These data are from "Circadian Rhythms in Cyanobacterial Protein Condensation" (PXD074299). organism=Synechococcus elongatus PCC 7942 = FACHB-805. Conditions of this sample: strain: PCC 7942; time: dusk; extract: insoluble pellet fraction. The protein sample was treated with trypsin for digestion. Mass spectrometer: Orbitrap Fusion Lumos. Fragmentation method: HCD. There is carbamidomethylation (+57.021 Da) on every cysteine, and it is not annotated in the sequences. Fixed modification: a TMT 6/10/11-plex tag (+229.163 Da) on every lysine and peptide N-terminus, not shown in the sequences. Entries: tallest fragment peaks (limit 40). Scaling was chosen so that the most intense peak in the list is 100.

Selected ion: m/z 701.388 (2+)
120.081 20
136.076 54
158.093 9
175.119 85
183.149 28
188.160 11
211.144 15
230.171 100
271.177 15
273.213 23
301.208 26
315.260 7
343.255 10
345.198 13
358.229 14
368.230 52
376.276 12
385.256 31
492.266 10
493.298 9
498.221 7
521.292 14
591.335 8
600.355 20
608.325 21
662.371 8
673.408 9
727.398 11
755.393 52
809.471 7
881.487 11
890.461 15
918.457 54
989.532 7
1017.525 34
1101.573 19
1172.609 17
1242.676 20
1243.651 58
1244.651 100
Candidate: AGYSFYVPIR, probability 0.99
Modified residues: only the fixed ones | Formula: C65[13C]4H101N14[15N]O16 | Intensity explained: 69% | Bonds covered: 8 of 9 | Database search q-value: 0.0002 | Observed mass: 1400.761 Da | Order taken from the database: P8-I9
Ions assigned: 120.08 immonium F, 136.08 immonium Y, 158.09 y1-NH3, 175.12 y1, 183.15 internal PI-CO, 211.14 internal PI, 230.17 intact tag, 271.18 y2-NH3, 273.21 a1, 301.21 b1, 358.23 b2, 368.23 y3-NH3, 385.26 y3, 493.30 a3, 521.29 b3, 608.33 b4, 727.40 a5, 755.39 b5, 881.49 y7, 890.46 a6, 918.46 b6, 989.53 a7, 1017.53 b7, 1101.57 y9